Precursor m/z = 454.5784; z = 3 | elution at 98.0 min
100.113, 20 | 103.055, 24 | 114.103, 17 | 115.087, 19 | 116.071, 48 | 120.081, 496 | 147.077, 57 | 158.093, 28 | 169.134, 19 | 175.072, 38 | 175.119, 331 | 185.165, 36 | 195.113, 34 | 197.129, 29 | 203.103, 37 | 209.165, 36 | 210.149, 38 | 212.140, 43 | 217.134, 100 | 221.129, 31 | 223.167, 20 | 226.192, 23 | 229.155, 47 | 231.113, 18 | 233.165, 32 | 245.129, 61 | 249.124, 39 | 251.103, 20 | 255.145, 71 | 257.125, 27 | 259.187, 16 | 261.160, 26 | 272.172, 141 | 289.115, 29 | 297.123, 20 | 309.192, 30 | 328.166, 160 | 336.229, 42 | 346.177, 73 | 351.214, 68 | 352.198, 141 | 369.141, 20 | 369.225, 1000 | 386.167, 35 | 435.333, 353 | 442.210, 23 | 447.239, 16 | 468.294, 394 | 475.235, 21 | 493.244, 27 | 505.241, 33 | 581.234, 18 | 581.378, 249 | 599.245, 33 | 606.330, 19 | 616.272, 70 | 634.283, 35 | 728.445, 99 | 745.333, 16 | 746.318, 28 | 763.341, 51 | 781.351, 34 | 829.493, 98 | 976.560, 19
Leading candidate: SSNPFTFLVPPR, probability 0.99
Molecular formula: C64H96N16O17; Calculated mass: 1360.7139 Da; Share of listed intensity explained: 79%; Backbone bonds with an ion: 10 of 11; Measured neutral mass: 1360.713 Da; Stretches of unproven order: none
Fragment matches: 120.08 = imm(F) | 147.08 = a2 | 158.09 = y1-17 | 169.13 = int(VP-28) | 175.07 = b2 | 175.12 = y1 | 195.11 = int(PP) | 197.13 = int(VP) | 217.13 = int(PF-28) | 221.13 = int(FT-28) | 231.11 = int(FT-18) | 233.17 = int(FL-28) | 245.13 = int(PF) | 249.12 = int(FT) | 255.15 = y2-17 | 261.16 = int(FL) | 272.17 = y2 | 289.12 = b3 | 328.17 = int(PFT-18) | 346.18 = int(PFT) | 351.21 = y3-18 | 352.20 = y3-17 | 369.14 = b4-17 | 369.23 = y3 | 386.17 = b4 | 468.29 = y4 | 493.24 = int(PFTF) | 581.38 = y5 | 606.33 = int(PFTFL) | 616.27 = b6-18 | 634.28 = b6 | 728.45 = y6 | 763.34 = b7-18 | 781.35 = b7 | 829.49 = y7 | 976.56 = y8

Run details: The protease here was trypsin. Spectra from Q Exactive.